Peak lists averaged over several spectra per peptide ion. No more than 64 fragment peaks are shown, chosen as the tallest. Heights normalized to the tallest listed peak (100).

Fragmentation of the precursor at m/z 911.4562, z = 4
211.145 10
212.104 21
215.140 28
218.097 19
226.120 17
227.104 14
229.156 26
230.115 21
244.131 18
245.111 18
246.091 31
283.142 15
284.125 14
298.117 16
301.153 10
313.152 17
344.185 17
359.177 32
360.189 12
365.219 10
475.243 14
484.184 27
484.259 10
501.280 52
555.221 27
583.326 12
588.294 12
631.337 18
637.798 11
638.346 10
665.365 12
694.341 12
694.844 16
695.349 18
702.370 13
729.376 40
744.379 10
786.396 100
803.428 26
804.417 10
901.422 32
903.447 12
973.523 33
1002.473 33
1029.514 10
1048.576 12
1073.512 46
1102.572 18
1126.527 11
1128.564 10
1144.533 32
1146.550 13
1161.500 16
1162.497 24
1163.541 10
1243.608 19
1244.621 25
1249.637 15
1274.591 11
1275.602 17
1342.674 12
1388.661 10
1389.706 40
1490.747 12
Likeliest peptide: AMPN[Deamidated]TPALVN[Deamidated]AGMTSVTPNALVTPEDTADVLNIFR
ID confidence: 0.25
Close rivals: AMPN[Deamidated]TPALVNAGMTSVTPN[Deamidated]ALVTPEDTADVLNIFR (0.20); AMPNTPALVN[Deamidated]AGMTSVTPN[Deamidated]ALVTPEDTADVLNIFR (0.15)
Labelled peaks, assuming the first: y9 at 1048.576; y12 at 1389.706; y12 2+ at 695.349; y13 at 1490.747; y10-NH3 at 1146.550; y11-H2O at 1274.591; y11-NH3 at 1275.602; y11-H2O 2+ at 637.798; y14-H2O 2+ at 786.396; y23-H2O 2+ at 1243.608

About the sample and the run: Organism(s): Escherichia coli. Ions fragmented via HCD.